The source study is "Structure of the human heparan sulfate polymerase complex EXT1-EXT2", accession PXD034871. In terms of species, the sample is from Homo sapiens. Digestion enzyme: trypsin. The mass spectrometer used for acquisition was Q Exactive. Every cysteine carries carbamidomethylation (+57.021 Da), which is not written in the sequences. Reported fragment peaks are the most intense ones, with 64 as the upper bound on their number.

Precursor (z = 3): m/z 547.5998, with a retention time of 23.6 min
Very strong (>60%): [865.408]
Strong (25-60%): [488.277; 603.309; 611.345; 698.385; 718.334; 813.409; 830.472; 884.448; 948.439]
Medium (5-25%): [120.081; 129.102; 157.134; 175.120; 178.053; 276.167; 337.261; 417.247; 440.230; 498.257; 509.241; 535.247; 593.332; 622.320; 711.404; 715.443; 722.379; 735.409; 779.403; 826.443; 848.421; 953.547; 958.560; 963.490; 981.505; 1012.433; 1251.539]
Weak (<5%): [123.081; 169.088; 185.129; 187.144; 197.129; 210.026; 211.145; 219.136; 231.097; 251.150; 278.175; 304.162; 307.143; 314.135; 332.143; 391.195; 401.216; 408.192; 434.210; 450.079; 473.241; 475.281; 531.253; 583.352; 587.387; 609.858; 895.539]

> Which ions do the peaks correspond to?
F immonium	120.081
a2	157.134
y1	175.120
b2	185.129
y2	304.162
internal-TET-H2O	314.135
internal-TET	332.143
internal-IM(+15.99)F	408.192
y3	417.247
y4	488.277
b5-H2O	498.257
internal-TIM(+15.99)F	509.241
y5	603.309
b6-H2O	611.345
y6	718.334
y7	865.408
y8-CH4SO	948.439
y8	1012.433

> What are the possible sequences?
ALTETIM(+15.99)FDDAIER - 0.99

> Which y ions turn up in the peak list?
y1, y2, y3, y4, y5, y6, y7 and y8.